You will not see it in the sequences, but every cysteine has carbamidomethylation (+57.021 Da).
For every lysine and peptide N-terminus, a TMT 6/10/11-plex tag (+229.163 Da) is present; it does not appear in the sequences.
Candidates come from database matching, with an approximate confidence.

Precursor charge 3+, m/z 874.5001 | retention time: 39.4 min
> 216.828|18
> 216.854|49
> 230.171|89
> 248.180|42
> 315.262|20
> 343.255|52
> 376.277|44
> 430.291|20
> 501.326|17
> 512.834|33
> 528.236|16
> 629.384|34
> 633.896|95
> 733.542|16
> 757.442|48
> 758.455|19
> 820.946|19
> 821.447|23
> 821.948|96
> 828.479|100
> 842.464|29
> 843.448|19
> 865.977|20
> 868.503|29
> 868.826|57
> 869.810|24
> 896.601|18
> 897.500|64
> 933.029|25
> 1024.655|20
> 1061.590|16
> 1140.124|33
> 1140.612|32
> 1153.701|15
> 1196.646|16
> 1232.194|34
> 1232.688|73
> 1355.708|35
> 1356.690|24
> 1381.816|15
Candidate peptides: {"ISAQQAPSEVDLEQYKK": "very high"}
Mods: only the fixed ones | Precursor mass error: +4.0 ppm | Share of listed intensity explained: 57% | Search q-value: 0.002 | Neutral mass: 2620.478 Da
Fragment annotation:
- cleaved tag, 230.17
- a1, 315.26
- b1, 343.26
- y1, 376.28
- b2, 430.29
- b3, 501.33
- y4++, 512.83
- int. PSEVD, 528.24
- b4, 629.38
- y6++, 633.90
- y2, 733.54
- b5, 757.44
- b6, 828.48
- precursor-H2O+++, 868.50
- precursor-NH3+++, 868.83
- y3, 896.60
- y12++, 933.03
- y4, 1024.66
- y16++, 1140.12
- y5, 1153.70
- b11, 1355.71
- y7, 1381.82

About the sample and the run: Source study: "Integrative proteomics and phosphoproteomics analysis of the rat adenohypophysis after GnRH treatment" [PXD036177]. In terms of species, the sample is from Rattus norvegicus. Experimental condition: material: adenohypophysis; multiplexed conditions: negative control and GnRH (gonadorelin) treated. Proteolysis: trypsin. The instrument in this experiment was Q Exactive HF; ions were fragmented by HCD.